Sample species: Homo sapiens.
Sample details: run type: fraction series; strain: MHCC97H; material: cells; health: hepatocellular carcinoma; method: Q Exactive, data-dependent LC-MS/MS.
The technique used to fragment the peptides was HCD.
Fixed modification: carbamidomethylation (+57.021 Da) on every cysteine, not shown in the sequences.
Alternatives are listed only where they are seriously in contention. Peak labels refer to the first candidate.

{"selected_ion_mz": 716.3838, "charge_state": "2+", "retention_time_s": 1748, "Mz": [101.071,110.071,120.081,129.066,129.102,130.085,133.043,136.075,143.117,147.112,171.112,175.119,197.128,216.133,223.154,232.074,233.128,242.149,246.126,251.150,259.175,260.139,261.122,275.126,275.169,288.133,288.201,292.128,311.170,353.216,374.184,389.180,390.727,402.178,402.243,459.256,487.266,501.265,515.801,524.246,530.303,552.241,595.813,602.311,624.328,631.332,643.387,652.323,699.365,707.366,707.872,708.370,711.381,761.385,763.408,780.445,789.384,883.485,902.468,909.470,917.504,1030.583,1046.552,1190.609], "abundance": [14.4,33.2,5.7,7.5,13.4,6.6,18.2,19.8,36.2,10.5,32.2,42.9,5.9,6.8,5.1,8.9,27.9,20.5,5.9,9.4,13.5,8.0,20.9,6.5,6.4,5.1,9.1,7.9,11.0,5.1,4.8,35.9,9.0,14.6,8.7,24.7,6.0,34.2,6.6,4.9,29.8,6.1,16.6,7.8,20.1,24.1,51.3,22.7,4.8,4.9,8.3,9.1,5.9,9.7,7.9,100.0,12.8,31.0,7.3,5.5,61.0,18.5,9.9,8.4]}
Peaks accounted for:
101.07,imm. Q
110.07,imm. H
133.04,imm. C(cam)
143.12,a2
171.11,b2
175.12,y1
223.15,internal LH-CO
232.07,internal AC
242.15,b3
251.15,internal LH
275.13,internal HH
288.20,y2
374.18,a4
390.73,y6++
402.18,b4
402.24,y3
459.26,y7++
515.80,y8++
530.30,y4
595.81,y9++
624.33,a6
631.33,y10++
643.39,y5
652.32,b6
707.87,precursor-NH3++
708.37,precursor-NH3++ 13C
761.39,a7
780.45,y6
789.38,b7
902.47,b8
917.50,y7
1030.58,y8
1190.61,y9
Best candidate: GLACLHHLQNLR
How sure: very high
Chemical formula: C61H102N22O16S
Calculated monoisotopic mass: 1430.7565 Da
Intensity explained: 67%
Cleavages seen: 10 of 11
Protein: Distal membrane-arm assembly complex protein 2 (DMAC2, Q9NW81)
Protein positions: 191-202
Neutral mass: 1430.753 Da
Order taken from the database: G1-L2